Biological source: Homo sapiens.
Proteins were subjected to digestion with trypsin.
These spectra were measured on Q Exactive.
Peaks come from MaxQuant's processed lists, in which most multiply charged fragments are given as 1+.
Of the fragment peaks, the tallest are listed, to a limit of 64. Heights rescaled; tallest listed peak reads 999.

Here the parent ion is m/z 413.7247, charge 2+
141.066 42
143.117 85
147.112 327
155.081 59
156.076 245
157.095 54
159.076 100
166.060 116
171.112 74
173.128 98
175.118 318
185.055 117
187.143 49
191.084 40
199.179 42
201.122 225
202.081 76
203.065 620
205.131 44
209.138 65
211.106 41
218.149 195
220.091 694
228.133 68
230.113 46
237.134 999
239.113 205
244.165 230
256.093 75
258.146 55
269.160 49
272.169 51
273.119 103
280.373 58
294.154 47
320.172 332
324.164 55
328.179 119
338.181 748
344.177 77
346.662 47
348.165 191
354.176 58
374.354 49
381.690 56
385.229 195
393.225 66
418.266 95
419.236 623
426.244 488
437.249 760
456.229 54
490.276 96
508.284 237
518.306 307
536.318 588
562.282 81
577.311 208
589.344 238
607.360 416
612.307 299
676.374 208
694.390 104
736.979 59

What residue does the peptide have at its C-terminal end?
N = asparagine.

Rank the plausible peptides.
VHTVVASN
How sure: 0.98

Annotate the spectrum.
141.07 (AS-H2O internal), 143.12 (VA-CO internal), 159.08 (AS internal), 171.11 (VA internal), 173.13 (TV-CO internal), 201.12 (TV internal), 202.08 (y2-H2O), 203.07 (y2-NH3), 209.14 (a2), 220.09 (y2), 237.13 (b2), 239.11 (HT internal), 258.15 (VAS internal), 273.12 (y3-H2O), 320.17 (b3-H2O), 338.18 (b3), 419.24 (b4-H2O), 437.25 (b4), 518.31 (b5-H2O), 536.32 (b5), 589.34 (b6-H2O), 607.36 (b6), 676.37 (b7-H2O), 694.39 (b7)

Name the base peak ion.
Ion: b2. m/z: 237.134. Corresponds to the first 2 residues (VH), charge 1+.

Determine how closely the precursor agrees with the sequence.
Theoretical m/z 413.7245; mass error +0.5 ppm.

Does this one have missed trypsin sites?
The peptide contains none.

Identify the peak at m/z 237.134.
The peak at m/z 237.134 belongs to b2, i.e. the first 2 residues (VH), charge 1+.